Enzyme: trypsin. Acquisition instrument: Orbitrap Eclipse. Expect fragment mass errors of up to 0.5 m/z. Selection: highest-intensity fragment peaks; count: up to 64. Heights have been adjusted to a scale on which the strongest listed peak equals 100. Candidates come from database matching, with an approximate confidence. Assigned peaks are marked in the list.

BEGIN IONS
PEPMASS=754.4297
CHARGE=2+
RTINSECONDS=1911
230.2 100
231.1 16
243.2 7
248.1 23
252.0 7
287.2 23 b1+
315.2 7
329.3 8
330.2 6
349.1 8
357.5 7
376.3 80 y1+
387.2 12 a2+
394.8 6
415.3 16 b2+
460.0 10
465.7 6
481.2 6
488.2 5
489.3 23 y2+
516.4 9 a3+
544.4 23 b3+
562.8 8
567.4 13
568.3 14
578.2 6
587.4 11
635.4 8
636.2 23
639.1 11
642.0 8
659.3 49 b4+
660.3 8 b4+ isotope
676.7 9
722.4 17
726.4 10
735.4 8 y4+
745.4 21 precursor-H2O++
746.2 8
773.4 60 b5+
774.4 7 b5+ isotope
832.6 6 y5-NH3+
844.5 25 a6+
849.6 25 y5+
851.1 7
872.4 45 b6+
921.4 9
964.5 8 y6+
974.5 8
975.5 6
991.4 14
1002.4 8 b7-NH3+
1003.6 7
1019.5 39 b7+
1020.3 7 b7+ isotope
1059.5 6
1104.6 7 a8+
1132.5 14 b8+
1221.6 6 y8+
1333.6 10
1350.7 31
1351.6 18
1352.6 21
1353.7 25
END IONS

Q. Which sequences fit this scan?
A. [+229.1629]-GQEDNVFIK[+229.1629] (near certain, 99%)

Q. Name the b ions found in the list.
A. b1, b2, b3, b4, b5, b6, b7 and b8.

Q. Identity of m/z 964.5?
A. m/z 964.5 represents y6+, namely the last 6 residues (DNVFIK), charge 1+.

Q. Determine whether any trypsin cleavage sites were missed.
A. No.